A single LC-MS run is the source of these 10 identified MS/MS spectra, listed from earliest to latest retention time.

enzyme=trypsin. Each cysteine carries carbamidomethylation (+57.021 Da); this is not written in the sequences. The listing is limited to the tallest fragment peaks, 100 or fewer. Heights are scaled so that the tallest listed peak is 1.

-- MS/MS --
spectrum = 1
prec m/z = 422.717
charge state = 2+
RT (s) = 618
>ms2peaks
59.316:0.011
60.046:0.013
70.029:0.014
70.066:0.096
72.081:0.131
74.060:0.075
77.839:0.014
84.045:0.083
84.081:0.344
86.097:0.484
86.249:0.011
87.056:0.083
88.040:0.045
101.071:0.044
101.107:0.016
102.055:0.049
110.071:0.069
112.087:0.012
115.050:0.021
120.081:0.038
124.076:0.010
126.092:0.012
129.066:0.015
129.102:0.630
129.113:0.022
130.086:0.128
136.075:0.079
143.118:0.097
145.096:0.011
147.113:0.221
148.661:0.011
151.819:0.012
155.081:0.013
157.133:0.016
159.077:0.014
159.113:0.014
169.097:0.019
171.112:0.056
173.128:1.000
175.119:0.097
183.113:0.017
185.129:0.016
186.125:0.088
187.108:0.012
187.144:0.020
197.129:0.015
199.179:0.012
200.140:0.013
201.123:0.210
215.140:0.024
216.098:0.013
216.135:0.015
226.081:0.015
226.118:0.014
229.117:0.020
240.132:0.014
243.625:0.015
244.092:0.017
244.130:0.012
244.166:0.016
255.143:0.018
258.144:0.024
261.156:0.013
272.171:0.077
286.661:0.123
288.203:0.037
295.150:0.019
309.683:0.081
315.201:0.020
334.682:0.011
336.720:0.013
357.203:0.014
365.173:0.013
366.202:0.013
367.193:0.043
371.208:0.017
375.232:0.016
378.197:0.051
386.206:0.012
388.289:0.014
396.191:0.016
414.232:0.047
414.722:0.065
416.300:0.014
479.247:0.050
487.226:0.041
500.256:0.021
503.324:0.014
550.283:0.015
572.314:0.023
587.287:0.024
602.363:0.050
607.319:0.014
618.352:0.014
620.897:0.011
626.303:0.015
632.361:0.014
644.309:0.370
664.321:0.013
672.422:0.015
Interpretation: SLGSNNPR (probable, 95%)
Modifications: none
Measured neutral mass: 843.419 Da
Assignments:
a1	60.046
immonium P	70.066
immonium L/I	86.097
immonium N	87.056
immonium R-NH3	112.087
immonium R	129.113
int. LG-CO	143.118
int. LG	171.112
a2	173.128
y1	175.119
b2-H2O	183.113
b2	201.123
b3-H2O	240.132
y2-NH3	255.143
b3	258.144
y2	272.171
y4	500.256
y5	587.287
y6-H2O	626.303
y6	644.309

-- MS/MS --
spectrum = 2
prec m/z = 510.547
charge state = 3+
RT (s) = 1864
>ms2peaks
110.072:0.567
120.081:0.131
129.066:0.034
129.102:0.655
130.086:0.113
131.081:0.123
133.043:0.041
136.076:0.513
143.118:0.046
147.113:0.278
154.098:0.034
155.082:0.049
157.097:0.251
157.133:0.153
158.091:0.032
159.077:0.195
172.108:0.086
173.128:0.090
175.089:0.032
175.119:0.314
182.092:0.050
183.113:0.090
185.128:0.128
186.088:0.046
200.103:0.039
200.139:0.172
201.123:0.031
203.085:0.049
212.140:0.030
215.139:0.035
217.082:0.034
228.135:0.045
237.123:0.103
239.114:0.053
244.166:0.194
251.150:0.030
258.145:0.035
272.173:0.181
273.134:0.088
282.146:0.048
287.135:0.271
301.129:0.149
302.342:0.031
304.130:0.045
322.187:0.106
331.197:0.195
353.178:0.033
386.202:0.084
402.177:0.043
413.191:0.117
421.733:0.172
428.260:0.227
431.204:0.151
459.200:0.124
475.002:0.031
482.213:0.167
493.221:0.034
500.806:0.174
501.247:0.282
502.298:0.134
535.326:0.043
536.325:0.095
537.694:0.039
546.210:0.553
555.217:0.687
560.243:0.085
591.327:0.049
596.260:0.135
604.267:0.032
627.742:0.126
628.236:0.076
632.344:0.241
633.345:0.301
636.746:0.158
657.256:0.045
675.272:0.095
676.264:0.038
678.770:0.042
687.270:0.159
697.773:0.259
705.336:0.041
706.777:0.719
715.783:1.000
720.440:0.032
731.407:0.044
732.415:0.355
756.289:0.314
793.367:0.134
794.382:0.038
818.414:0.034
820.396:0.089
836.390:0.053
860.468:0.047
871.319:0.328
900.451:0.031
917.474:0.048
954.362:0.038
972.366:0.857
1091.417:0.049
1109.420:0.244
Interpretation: VGTYHTDCNCFR (confident, 99%)
Modifications: only the fixed ones
From protein: Meprin A subunit alpha (MEP1A, Q16819)
Measured neutral mass: 1528.619 Da
Assignments:
immonium H	110.072
immonium F	120.081
a2	129.102
int. GT-CO	131.081
immonium C(cam)	133.043
immonium Y	136.076
b2	157.097
y1-NH3	158.091
int. GT	159.077
y1	175.119
int. TD	217.082
int. HT	239.114
b3	258.145
int. YH-CO	273.134
int. YH	301.129
y2	322.187
int. TYH	402.177
int. GTYH	459.200
y3	482.213
y8-H2O++	546.210
y8++	555.217
y4	596.260
y9-H2O++	627.742
y9-NH3++	628.236
y9++	636.746
y10++	687.270
y11-H2O++	706.777
y11++	715.783
y5	756.289
y6	871.319
y7-H2O	954.362
y7	972.366
y8-H2O	1091.417
y8	1109.420

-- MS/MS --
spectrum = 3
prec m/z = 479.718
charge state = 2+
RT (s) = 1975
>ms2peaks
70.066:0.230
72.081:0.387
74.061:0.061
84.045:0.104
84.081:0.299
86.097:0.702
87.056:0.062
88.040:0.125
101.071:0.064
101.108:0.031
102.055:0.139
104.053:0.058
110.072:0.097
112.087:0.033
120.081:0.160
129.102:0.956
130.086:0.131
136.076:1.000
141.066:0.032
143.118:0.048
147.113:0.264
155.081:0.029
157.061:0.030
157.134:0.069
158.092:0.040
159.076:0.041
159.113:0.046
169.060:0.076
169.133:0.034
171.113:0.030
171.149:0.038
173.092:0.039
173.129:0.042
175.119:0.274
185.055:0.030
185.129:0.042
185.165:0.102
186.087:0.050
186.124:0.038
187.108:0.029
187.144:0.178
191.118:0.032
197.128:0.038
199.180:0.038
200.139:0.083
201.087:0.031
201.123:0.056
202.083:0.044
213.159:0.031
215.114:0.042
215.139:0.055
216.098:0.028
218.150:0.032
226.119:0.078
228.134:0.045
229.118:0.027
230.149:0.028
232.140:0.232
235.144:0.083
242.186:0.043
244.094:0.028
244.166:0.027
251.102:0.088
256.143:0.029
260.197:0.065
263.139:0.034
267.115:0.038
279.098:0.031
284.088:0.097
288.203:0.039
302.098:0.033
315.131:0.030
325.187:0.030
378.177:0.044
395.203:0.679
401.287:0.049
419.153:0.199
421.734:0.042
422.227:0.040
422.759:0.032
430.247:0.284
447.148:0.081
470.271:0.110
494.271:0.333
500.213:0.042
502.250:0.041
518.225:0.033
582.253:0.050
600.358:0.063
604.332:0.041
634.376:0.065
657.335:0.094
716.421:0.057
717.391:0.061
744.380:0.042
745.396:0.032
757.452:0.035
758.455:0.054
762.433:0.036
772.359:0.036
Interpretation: EGDYVYGR (confident, 99%)
Modifications: none
Measured neutral mass: 957.421 Da
Assignments:
immonium V	72.081
immonium E-H2O	84.045
immonium D	88.040
a1	102.055
immonium R-NH3	112.087
immonium Y	136.076
y1-NH3	158.092
a2	159.076
b2-H2O	169.060
y1	175.119
y2-NH3	215.114
y2	232.140
b3-H2O	284.088
b3	302.098
y3-NH3	378.177
y3	395.203
b4-H2O	447.148
y4	494.271
y5	657.335
y6	772.359

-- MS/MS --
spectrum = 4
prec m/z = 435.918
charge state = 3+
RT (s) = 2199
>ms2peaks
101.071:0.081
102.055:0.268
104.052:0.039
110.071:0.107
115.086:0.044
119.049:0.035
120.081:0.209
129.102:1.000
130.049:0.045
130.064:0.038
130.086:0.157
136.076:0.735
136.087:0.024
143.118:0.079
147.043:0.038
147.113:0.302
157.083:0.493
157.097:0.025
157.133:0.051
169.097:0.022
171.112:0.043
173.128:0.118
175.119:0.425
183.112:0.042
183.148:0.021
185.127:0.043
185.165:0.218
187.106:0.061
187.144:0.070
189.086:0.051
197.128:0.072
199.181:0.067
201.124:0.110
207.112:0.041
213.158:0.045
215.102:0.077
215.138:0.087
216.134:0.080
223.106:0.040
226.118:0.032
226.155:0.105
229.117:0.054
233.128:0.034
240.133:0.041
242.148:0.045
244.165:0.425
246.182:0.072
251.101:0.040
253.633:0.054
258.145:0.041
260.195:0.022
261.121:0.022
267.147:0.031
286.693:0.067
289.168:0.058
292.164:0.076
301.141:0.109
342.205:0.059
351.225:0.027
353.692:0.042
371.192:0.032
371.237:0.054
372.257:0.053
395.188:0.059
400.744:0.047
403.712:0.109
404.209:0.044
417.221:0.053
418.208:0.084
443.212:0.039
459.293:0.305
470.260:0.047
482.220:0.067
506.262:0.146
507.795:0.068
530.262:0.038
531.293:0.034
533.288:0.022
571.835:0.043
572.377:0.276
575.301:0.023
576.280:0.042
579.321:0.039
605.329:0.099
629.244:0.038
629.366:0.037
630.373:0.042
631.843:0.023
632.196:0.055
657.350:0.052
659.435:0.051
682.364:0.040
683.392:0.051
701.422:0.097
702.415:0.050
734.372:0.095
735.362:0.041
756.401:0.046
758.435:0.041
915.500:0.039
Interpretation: YKVDVELSKPK (confident, 99%)
Modifications: none
Measured neutral mass: 1304.732 Da
Assignments:
immonium E	102.055
y1-H2O	129.102
y1-NH3	130.086
immonium Y	136.076
y1	147.113
y2-H2O	226.155
y2	244.165
b4++	253.633
y5++	286.693
b2	292.164
y6-H2O++	342.205
y3	372.257
y7++	400.744
int. VDVE	443.212
y4	459.293
b4	506.262
y9++	507.795
y10++	571.835
y5	572.377
b5	605.329
y6	701.422
b6	734.372
y8	915.500

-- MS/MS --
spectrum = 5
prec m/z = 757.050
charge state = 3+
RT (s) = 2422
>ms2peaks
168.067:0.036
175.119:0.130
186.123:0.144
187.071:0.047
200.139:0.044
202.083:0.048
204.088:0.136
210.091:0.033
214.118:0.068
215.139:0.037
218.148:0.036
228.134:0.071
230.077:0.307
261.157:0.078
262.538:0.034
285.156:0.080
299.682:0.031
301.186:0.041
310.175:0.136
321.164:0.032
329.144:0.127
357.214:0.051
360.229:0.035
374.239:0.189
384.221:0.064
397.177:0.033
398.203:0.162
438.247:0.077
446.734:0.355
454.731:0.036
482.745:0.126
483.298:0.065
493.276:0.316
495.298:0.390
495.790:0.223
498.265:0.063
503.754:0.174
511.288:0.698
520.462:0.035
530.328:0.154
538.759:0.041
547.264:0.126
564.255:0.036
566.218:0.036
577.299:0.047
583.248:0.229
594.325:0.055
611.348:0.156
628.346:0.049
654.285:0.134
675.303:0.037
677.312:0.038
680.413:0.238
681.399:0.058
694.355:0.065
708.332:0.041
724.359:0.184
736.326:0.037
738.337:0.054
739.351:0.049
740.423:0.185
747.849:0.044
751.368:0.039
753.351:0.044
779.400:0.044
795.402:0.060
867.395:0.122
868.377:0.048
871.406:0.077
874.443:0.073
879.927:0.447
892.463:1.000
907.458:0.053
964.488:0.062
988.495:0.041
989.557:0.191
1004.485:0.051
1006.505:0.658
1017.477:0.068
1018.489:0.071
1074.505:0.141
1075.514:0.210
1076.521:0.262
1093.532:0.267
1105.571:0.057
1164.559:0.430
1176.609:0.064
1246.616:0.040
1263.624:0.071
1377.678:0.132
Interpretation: (-17.03)-QTGKLPGNQGEAVNPTQQHGPK (confident, 99%)
Modifications: cyclisation to pyroglutamate on the N-terminus
Measured neutral mass: 2268.128 Da
Assignments:
int. GK	186.123
int. GE	187.071
int. VN	214.118
int. AVN	285.156
y3	301.186
b4	398.203
y4	438.247
y8++	446.734
b10++	482.745
b5-H2O	493.276
y9++	503.754
b5	511.288
b11-NH3++	538.759
b11++	547.264
int. PGNQGE	583.248
y6	694.355
precursor-NH3+++	751.368
b8	779.400
y7	795.402
y17-NH3++	871.406
y8-H2O	874.443
y17++	879.927
y8	892.463
b9	907.458
b10	964.488
y9-H2O	988.495
b20-H2O++	1004.485
y9	1006.505
b11-H2O	1075.514
b11-H2O iso1	1076.521
b11	1093.532
y10	1105.571
b12	1164.559
y11	1176.609
b13-NH3	1246.616
b13	1263.624
b14	1377.678

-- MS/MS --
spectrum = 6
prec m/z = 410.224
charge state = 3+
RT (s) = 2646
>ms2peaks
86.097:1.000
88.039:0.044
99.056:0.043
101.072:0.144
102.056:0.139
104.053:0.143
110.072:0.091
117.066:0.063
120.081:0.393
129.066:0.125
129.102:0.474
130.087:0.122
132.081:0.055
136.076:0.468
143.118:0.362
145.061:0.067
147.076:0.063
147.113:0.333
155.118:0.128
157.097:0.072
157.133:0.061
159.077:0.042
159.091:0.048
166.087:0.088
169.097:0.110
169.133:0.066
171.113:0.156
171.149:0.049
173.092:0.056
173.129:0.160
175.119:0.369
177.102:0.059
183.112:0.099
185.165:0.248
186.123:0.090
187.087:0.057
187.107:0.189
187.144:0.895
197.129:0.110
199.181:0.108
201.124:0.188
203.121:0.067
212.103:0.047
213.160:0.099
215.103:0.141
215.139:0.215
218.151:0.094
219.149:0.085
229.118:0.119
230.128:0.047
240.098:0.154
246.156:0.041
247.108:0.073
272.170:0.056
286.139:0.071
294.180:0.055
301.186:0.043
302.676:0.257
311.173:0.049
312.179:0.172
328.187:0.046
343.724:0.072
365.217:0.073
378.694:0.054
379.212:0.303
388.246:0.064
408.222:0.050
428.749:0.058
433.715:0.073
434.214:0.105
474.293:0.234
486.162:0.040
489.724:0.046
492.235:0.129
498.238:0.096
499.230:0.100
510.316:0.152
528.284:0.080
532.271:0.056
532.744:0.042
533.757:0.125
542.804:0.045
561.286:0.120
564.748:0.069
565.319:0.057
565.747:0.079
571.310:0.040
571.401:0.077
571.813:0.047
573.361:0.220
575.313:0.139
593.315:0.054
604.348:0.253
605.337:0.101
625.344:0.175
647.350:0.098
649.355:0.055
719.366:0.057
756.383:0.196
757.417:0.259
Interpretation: SAVDVPKEIDR (confident, 98%)
Modifications: none
Measured neutral mass: 1227.650 Da
Assignments:
immonium L/I	86.097
immonium D	88.039
immonium E	102.056
b2	159.077
y1	175.119
y6++	379.212
y7++	428.749
y4	532.271
y10++	571.310
y10++ iso1	571.813
y6	757.417

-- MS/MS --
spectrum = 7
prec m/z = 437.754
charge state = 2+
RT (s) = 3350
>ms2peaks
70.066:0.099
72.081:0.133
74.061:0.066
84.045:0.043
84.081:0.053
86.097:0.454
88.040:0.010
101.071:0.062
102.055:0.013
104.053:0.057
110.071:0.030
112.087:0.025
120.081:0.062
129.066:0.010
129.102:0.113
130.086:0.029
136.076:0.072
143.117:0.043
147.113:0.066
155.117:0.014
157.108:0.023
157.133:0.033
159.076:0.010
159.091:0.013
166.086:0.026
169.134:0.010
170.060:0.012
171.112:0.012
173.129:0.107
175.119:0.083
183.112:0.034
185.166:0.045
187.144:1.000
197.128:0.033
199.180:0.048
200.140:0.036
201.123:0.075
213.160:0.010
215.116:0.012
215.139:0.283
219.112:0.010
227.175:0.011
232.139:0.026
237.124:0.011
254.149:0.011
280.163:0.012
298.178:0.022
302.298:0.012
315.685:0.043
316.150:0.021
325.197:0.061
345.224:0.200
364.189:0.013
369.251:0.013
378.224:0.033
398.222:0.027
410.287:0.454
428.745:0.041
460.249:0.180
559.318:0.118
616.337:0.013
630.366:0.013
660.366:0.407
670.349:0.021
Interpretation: TLTVDIGR (confident, 99%)
Modifications: none
Measured neutral mass: 873.493 Da
Assignments:
immonium V	72.081
a1	74.061
immonium L/I	86.097
immonium D	88.040
immonium R-NH3	112.087
int. IG-CO	143.117
y1-H2O	157.108
int. IG	171.112
int. TV-CO	173.129
y1	175.119
int. TV-H2O	183.112
a2	187.144
b2-H2O	197.128
int. TV	201.123
y2-NH3	215.116
b2	215.139
y2	232.139
y5++	280.163
b3-H2O	298.178
int. TVD	316.150
y3	345.224
y7-H2O++	378.224
precursor-H2O++	428.745
y4	460.249
y5	559.318
y6	660.366

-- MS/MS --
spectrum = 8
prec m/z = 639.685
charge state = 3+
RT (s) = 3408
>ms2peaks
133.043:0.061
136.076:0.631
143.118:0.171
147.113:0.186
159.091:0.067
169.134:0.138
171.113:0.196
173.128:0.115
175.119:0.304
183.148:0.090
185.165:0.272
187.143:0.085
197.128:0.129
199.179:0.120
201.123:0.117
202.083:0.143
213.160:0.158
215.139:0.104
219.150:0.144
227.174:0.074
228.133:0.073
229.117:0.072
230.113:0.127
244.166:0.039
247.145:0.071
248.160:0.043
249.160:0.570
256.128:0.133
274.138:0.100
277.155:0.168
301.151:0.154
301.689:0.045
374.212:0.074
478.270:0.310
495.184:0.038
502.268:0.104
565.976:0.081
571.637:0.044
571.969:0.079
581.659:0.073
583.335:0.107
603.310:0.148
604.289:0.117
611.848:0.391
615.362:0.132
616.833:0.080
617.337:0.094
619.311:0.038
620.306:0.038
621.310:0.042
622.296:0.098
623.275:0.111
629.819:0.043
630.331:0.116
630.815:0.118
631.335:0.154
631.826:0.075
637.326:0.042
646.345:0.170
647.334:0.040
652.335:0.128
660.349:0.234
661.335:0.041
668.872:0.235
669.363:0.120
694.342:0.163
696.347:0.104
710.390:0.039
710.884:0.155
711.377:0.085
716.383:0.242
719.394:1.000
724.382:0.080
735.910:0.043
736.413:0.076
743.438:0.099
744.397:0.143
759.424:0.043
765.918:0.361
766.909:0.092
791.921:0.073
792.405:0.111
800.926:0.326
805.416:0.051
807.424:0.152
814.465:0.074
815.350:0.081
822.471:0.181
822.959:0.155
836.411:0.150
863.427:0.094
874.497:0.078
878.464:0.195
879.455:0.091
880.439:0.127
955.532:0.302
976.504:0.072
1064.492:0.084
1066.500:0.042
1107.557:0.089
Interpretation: SSVIVKENETLDSALRR (probable, 90%)
Modifications: none
Measured neutral mass: 1916.033 Da
Assignments:
y1	175.119
b3-H2O	256.128
b3	274.138
y5++	301.689
y11++	652.335
y12++	716.383
b7	743.438
y13++	765.918
y14++	822.471

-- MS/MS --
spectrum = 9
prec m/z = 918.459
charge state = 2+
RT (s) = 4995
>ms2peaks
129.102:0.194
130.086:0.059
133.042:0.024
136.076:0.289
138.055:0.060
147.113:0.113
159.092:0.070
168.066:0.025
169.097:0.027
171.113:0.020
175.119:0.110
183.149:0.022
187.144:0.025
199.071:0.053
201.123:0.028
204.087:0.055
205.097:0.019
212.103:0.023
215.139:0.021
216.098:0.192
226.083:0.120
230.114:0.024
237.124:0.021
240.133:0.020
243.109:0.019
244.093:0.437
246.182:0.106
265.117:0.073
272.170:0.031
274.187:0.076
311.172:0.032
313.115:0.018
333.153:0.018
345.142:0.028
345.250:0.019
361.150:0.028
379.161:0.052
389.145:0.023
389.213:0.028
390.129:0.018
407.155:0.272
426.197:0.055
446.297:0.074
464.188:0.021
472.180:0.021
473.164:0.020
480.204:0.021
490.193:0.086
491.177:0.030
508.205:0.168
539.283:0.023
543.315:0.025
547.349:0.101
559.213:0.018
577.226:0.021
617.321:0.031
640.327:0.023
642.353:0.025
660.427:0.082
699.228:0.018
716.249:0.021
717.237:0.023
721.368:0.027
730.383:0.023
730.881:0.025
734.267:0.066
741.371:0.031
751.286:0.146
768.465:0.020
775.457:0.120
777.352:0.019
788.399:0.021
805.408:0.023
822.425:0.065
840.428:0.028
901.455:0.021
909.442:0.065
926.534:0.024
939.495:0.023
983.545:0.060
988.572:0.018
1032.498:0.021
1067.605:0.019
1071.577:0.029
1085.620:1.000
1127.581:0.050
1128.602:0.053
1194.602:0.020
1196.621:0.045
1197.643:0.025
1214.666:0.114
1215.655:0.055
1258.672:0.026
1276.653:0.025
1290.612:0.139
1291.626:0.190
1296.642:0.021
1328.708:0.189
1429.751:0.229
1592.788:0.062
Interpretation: NEYTNEPNVDLTTVVK (confident, 99%)
Modifications: none
Measured neutral mass: 1834.903 Da
Assignments:
y1-H2O	129.102
y1-NH3	130.086
immonium Y	136.076
y1	147.113
int. LT-CO	187.144
int. TV	201.123
int. PN	212.103
int. LT	215.139
a2	216.098
b2-H2O	226.083
int. YT-CO	237.124
b2	244.093
y2	246.182
int. YT	265.117
int. PNV	311.172
int. TNE	345.142
y3	345.250
a3	379.161
b3-H2O	389.145
b3-NH3	390.129
b3	407.155
int. PNVD	426.197
y4	446.297
b4-H2O	490.193
b4-NH3	491.177
b4	508.205
int. PNVDL	539.283
y10++	543.315
y5	547.349
int. PNVDLT	640.327
y6	660.427
b6-NH3	734.267
b6	751.286
y7	775.457
y14-NH3++	788.399
precursor-H2O++	909.442
y9	988.572
y10-H2O	1067.605
y10	1085.620
y11-NH3	1197.643
y11	1214.666
y12	1328.708
y13	1429.751

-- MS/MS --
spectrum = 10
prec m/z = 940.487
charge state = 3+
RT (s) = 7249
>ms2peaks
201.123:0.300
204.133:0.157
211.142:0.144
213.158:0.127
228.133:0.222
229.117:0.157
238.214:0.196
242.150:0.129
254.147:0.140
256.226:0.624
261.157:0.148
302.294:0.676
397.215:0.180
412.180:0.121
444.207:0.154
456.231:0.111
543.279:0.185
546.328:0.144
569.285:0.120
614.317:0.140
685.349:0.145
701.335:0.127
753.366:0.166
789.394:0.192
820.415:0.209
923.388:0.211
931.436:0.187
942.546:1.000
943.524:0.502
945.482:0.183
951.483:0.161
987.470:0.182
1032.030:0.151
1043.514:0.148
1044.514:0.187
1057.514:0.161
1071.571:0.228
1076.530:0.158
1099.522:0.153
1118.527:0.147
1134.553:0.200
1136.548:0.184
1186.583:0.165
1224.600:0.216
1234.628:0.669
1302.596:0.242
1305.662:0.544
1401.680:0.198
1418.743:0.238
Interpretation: SDLAGVAASDVANMVIAYEPIWAIGTGK (probable, 90%)
Modifications: none
Measured neutral mass: 2818.439 Da
Assignments:
y2	204.133
int. AGV	228.133
int. LAG	242.150
b5	444.207
b6	543.279
y6	546.328
b7	614.317
b8	685.349
y9	942.546
b12	1057.514
y10	1071.571
y11	1234.628
b14	1302.596
y12	1305.662
b15	1401.680
y13	1418.743